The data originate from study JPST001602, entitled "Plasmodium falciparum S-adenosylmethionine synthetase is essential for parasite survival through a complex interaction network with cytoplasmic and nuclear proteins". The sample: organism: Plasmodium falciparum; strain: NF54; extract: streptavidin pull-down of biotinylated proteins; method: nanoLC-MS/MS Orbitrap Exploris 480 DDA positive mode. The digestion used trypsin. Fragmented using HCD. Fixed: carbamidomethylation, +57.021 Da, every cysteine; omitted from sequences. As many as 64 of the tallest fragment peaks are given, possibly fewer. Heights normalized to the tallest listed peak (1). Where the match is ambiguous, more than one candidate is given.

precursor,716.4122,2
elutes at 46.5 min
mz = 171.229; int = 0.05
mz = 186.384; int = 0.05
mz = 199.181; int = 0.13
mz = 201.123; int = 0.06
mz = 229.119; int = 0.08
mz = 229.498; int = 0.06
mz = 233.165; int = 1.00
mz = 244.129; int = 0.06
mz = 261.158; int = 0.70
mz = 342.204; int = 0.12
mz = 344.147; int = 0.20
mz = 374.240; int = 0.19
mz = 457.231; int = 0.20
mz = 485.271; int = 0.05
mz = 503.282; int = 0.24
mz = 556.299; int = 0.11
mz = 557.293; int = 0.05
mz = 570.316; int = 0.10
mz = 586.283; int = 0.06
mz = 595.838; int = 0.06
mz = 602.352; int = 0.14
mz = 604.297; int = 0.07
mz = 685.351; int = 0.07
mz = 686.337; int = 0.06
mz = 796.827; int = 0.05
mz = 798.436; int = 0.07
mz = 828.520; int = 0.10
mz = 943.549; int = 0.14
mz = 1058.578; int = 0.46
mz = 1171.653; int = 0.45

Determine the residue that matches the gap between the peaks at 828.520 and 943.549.
The step is 115.029; aspartate (D) has residue mass 115.027 and matches it.

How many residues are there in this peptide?
It contains 12 residues.

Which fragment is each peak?
y(4) at 503.282; y(5) +V at 602.352; y(7) +IL at 828.520; y(8) +D at 943.549; b(2) +FL at 261.158; b(3) +I at 374.240; b(5) +DD at 604.297; b(9) at 1058.578; b(10) +L at 1171.653; y(2)-NH3 at 244.129; y(4)-H2O at 485.271; b(5)-H2O at 586.283; a(2) at 233.165; int(ID-CO) at 201.123; int(ID) at 229.119; int(LID) at 342.204; int(IDD) at 344.147; int(LIDD) at 457.231

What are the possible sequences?
FLIDDILVELNK - very strong, 99%